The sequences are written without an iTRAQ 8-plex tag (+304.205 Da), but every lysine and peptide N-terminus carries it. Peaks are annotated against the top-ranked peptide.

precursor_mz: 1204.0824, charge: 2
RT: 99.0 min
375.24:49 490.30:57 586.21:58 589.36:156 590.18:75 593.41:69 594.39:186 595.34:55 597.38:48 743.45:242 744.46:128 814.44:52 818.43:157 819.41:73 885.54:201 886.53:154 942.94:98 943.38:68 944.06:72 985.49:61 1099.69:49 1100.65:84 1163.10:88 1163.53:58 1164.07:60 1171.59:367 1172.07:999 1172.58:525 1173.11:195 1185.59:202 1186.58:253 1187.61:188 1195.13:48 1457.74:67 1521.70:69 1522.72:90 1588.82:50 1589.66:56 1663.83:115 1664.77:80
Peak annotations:
- 743.45: y7
- 885.54: y9
- 589.36: y5
- 744.46: y7 isotope
- 1522.72: b12
- 1664.77: b14
- 590.18: y5 isotope
- 819.41: b6
- 490.30: y4
- 1589.66: y15 isotope
- 814.44: y8
- 1588.82: y15
- 375.24: y3
- 1195.13: parent-H2O++
Possible identities:
  GQ[Deamidated]VGGDVNVEM[Oxidation]DAAPGVDLSR (0.55)
  GQVGGDVN[Deamidated]VEM[Oxidation]DAAPGVDLSR (0.15)
  GQVGGDVNVEM[Oxidation]DAAPGVDLSR via the M+1 peak (0.10)
Observed mass: 2406.150 Da

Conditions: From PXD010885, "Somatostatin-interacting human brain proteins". The analysed material came from Homo sapiens. Sample conditions: material: brain frontal lobe extract; clinical group: non-dementia postmortem; extract: streptavidin affinity capture eluate with biotinylated somatostatin peptide baits; mixed baits: SST28, SST14, SST14Δ7–10 control. Protein cleavage by trypsin. Instrument: Orbitrap Fusion ETD; fragmentation: CID. MS2 resolution: low (0.5 m/z tolerance).